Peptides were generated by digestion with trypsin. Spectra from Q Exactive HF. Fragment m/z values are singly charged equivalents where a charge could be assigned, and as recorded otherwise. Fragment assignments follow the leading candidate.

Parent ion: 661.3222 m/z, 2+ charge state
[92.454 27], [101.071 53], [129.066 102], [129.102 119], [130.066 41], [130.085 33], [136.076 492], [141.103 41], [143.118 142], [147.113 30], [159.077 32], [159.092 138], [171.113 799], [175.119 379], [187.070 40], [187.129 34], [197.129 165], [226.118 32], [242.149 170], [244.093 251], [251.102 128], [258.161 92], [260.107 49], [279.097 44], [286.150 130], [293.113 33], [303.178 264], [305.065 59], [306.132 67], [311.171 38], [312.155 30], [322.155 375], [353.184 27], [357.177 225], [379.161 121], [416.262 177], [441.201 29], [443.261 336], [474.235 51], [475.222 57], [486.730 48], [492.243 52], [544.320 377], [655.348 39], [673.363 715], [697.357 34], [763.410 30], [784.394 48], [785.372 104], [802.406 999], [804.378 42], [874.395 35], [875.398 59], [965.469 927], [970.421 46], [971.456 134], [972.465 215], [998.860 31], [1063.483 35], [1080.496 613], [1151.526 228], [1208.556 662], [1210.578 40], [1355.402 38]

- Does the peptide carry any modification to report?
  No modification to report.

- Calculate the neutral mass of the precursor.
  The neutral mass is 1320.630 Da, from (m/z − 1.00728) × 2.

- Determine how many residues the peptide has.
  11 amino acid residues.

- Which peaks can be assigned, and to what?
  {"y1 +R": 175.119, "y2 +Q": 303.178, "y3 +I": 416.262, "y4 +Q": 544.320, "y5 +E": 673.363, "y6 +E": 802.406, "y7 +Y": 965.469, "y8 +D": 1080.496, "y9 +A": 1151.526, "y10 +G": 1208.556, "b2 +LG": 171.113, "b3 +A": 242.149, "b4 +D": 357.177, "y2-NH3": 286.150, "y5-H2O": 655.348, "y6-H2O": 784.394, "y6-NH3": 785.372, "y7-H2O++": 474.235, "a2": 143.118, "internal GA": 129.066, "internal AD-CO": 159.077, "internal AD": 187.070, "internal GAD": 244.093, "internal DY-CO": 251.102, "internal DY": 279.097, "internal YE": 293.113, "imm Q": 101.071, "imm Y": 136.076}

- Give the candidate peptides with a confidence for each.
  LGADYEEQIQR
Est. probability: 0.99
Alternatives: none found

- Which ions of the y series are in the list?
  y1, y2, y3, y4, y5, y6, y7, y8, y9 and y10.

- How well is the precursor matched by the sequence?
  By calculation the m/z is 661.3228, which means an error of -0.9 ppm.